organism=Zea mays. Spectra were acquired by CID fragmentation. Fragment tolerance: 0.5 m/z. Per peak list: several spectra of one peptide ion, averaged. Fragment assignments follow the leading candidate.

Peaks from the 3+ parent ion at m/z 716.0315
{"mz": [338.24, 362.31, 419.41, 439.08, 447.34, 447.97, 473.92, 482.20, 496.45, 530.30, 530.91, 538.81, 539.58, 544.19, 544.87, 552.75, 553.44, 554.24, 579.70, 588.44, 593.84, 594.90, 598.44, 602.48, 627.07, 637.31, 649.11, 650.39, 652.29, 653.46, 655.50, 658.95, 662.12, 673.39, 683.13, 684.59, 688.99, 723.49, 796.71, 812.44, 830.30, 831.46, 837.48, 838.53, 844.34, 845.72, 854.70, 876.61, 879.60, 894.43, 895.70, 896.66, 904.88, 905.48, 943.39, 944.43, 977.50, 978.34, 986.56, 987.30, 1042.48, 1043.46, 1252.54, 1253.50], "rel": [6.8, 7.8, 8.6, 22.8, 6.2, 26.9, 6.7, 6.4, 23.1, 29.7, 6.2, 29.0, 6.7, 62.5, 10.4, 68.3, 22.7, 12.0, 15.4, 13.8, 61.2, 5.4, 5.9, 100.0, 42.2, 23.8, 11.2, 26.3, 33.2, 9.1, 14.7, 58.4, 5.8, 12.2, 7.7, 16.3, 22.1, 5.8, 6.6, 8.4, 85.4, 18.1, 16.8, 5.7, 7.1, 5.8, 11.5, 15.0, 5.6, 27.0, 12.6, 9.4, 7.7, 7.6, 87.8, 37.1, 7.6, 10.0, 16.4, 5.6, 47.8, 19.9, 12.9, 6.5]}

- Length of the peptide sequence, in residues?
  It contains 17 residues.

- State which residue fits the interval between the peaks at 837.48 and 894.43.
  Gap 56.95: glycine (G), residue mass 57.02.

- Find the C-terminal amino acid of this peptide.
  Arginine, symbol R.

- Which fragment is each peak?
  338.24 y2, 362.31 b5++, 419.41 b6++, 439.08 y3, 447.97 b7++, 482.20 b2, 496.45 b8++, 552.75 b9++, 554.24 y4, 602.48 b10++, 627.07 y10++, 652.29 b4, 653.46 b4 isotope, 655.50 y11++, 658.95 b11++, 830.30 y6, 831.46 y6 isotope, 837.48 b6, 838.53 b6 isotope, 854.70 b14++, 894.43 b7, 904.88 b15++, 943.39 y7, 944.43 y7 isotope, 977.50 b16-H2O++, 986.56 b16++, 1042.48 y8, 1043.46 y8 isotope, 1252.54 y10, 1253.50 y10 isotope

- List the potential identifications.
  {"[+229.1629]-DHAVANGPIVLEM[+15.9949]DTYR": "near certain, 99%"}

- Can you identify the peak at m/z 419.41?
  m/z 419.41 corresponds to b6++, i.e. the first 6 residues (DHAVAN), charge 2+.

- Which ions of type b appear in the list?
  b2, b4, b5, b6, b7, b8, b9, b10, b11, b14, b15 and b16.

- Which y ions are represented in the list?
  y2, y3, y4, y6, y7, y8, y10 and y11.